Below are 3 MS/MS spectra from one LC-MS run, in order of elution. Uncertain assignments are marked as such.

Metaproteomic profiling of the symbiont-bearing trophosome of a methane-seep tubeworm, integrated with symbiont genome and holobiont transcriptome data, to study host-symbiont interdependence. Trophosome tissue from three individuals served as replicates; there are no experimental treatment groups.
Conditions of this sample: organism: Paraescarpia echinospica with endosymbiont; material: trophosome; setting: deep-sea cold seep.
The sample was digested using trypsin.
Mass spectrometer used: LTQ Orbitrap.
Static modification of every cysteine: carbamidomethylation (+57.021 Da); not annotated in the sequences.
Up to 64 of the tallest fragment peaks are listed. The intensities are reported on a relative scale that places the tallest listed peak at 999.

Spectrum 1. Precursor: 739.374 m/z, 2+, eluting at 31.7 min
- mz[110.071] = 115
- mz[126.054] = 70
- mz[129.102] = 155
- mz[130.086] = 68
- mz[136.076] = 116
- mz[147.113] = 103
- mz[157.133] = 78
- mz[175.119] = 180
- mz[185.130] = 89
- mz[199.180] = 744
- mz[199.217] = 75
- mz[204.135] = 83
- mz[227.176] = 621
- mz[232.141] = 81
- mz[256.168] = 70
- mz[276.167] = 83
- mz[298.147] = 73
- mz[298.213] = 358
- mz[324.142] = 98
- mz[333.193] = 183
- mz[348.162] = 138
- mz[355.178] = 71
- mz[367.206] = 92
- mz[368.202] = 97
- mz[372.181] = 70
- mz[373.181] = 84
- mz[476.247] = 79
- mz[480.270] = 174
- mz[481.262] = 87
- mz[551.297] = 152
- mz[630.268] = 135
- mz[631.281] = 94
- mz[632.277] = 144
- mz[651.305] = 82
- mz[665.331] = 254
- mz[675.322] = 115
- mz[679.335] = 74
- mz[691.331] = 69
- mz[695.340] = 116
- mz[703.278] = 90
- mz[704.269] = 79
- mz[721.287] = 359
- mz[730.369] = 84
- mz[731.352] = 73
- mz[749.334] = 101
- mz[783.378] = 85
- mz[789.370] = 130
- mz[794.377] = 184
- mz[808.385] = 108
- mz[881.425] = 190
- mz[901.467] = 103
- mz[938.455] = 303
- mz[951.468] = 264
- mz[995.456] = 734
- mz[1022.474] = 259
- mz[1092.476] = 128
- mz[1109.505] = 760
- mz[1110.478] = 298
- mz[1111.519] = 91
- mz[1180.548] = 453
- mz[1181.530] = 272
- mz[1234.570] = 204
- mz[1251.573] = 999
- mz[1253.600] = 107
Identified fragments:
175.119 y_1 +R
232.141 y_2 +G
333.193 y_3 +T
551.297 y_5 +AF
665.331 y_6 +N
794.377 y_7 +E
881.425 y_8 +S
995.456 y_10 +GG
1109.505 y_11 +N
1180.548 y_12 +A
1251.573 y_13 +A
227.176 b_2 +II
298.213 b_3 +A
1092.476 y_11-NH3
199.180 a_2
730.369 precursor-H2O^2
157.133 int(IA-CO)
185.130 int(IA)
256.168 int(IAA)
Proposed peptide: IIAANGGSENAFTGR
Match probability: 0.99
Stretches of unproven order: A11-F12

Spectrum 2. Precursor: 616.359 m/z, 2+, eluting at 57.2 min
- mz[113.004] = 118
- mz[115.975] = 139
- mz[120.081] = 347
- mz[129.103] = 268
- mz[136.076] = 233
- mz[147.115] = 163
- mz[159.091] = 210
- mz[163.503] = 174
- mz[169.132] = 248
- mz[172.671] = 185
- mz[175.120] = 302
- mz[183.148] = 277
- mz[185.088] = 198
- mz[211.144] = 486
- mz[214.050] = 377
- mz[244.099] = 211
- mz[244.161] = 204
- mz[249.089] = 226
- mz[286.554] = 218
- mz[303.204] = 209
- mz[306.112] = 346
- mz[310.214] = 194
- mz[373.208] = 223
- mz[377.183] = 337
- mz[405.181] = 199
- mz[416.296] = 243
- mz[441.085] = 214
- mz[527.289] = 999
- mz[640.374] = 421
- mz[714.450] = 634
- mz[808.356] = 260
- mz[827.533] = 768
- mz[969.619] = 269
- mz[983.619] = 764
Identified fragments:
147.115 y_1 +K
303.204 y_3 +GV
714.450 y_8
827.533 y_9 +I
983.619 y_11 +GV
249.089 b_2 +TM[Oxidation]
306.112 b_3 +G
405.181 b_4 +V
129.103 y_1-H2O
377.183 a_4
Proposed peptide: TM[Oxidation]GVIGLGAIGVK
Match probability: 0.80

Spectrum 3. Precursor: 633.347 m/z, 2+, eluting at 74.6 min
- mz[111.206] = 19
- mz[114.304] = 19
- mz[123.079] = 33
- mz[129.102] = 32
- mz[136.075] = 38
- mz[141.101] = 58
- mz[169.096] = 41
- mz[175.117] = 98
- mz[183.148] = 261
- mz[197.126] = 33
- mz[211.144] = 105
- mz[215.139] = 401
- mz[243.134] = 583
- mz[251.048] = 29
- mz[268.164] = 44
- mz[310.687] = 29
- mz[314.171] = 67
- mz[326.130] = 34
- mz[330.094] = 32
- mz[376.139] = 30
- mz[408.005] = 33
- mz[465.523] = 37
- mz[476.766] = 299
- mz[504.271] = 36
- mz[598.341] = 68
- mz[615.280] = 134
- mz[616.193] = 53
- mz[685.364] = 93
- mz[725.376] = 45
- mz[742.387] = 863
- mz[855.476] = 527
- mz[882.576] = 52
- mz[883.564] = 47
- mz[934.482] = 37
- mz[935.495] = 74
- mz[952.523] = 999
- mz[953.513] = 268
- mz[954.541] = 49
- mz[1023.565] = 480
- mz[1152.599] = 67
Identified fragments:
175.117 y_1 +R
598.341 y_4 +YFL
685.364 y_5 +S
742.387 y_6 +G
855.476 y_7 +L
952.523 y_8 +P
476.766 y_8^2
1023.565 y_9 +A
1152.599 y_10 +E
243.134 b_2 +LE
314.171 b_3 +A
935.495 y_8-NH3
215.139 a_2
141.101 int(AP-CO)
169.096 int(AP)
183.148 int(PL-CO)
211.144 int(PL)
268.164 int(PLG)
136.075 imm. Y
Proposed peptide: LEAPLGSYFLR
Match probability: 0.99
Stretches of unproven order: Y8-L10